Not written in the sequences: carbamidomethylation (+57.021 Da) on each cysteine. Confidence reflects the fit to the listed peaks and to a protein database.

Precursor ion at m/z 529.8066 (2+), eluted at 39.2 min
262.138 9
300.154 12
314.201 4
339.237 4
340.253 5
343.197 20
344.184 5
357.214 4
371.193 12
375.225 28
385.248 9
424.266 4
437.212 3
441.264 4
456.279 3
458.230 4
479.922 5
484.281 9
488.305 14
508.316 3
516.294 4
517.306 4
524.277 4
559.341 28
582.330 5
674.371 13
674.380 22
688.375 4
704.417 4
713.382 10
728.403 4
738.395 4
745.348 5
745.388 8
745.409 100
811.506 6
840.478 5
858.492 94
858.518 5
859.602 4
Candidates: {"SLLADAILDK": "99%"}
Elemental formula: C47H83N11O16
Monoisotopic mass: 1057.6019 Da
Error: -3.1 ppm
Intensity explained: 67%
Backbone bonds with an ion: 7 of 9
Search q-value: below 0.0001
Organism: Caulobacter vibrioides
Order not fixed by the main ion series: S1-L2, D9-K10
Annotation: 262.138: y(2)+; 375.225: y(3)+; 488.305: y(4)+; 559.341: y(5)+; 674.371: y(6)+; 745.409: y(7)+; 858.492: y(8)+; 385.248: b(4)+; 357.214: y(3)-H2O+; 840.478: y(8)-H2O+; 300.154: LAD internal; 371.193: LADA internal

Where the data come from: Sample organism: Caulobacter vibrioides NA1000. Proteins were subjected to digestion with trypsin. Instrument: timsTOF Pro.